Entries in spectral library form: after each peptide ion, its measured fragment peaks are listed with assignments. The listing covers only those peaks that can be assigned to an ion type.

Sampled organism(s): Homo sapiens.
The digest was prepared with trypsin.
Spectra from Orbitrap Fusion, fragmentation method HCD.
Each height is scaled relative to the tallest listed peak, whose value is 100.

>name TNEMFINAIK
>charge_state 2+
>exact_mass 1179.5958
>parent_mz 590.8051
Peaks
120.08=100 = imm(F);
129.10=37 = y1-H2O;
147.11=31 = y1;
198.09=23 = b2-H2O;
216.10=82 = b2;
328.11=27 = b3-NH3;
345.14=32 = b3;
445.28=31 = y4;
558.37=30 = y5;
705.43=63 = y6;
836.46=41 = y7;
965.52=44 = y8
How sure: 0.99

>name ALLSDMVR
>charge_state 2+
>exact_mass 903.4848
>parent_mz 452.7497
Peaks
157.13=70 = a2;
158.09=3 = y1-NH3;
173.13=4 = LS-CO internal;
175.12=24 = y1;
185.13=26 = b2;
201.12=4 = LS internal;
203.12=2 = MV-CO internal;
231.12=2 = MV internal;
247.08=3 = DM internal;
257.16=7 = y2-NH3;
274.19=3 = y2;
298.14=3 = LSD-H2O internal;
316.15=7 = LSD internal;
334.11=7 = SDM internal;
367.24=2 = b4-H2O;
388.20=4 = y3-NH3;
405.23=40 = y3;
433.18=3 = SDMV internal;
447.19=2 = LSDM internal;
503.23=2 = y4-NH3;
520.25=20 = y4;
589.28=2 = y5-H2O;
590.26=4 = y5-NH3;
607.29=88 = y5;
720.37=100 = y6;
833.45=3 = y7
How sure: 0.99

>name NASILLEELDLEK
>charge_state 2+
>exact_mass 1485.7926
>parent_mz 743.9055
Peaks
129.10=47 = y1-H2O;
158.09=54 = a2;
186.09=70 = b2;
255.11=100 = b3-H2O;
273.12=28 = b3;
358.16=18 = ELD internal;
368.19=39 = b4-H2O;
485.26=19 = LLEE internal;
504.26=33 = y4;
617.35=28 = y5;
746.39=28 = y6;
875.44=53 = y7;
988.52=74 = y8;
1101.60=67 = y9;
1214.69=20 = y10;
1215.69=20 = y10 13C;
1301.72=32 = y11;
1302.73=34 = y11 13C
How sure: 0.99